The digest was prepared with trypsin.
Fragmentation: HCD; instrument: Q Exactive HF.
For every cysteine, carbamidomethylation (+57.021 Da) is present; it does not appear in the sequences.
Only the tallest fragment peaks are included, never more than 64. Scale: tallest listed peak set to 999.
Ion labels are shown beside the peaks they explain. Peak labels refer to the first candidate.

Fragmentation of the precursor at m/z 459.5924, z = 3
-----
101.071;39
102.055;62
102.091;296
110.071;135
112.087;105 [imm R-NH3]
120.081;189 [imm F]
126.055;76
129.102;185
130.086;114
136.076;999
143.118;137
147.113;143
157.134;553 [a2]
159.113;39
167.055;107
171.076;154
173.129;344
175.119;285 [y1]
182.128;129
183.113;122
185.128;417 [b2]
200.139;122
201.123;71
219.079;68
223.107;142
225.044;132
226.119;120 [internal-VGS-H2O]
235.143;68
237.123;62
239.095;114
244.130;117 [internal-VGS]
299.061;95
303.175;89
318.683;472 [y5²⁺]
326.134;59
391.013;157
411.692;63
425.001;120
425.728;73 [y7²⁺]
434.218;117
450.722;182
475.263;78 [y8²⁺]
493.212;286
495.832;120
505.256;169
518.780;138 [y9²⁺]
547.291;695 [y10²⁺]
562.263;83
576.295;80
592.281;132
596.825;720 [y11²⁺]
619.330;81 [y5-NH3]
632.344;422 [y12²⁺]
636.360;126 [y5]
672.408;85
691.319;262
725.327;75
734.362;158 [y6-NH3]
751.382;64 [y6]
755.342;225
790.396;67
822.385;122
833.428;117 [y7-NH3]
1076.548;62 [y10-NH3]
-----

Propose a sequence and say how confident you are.
- LAVGSVVDSAFRR (prob. 99%)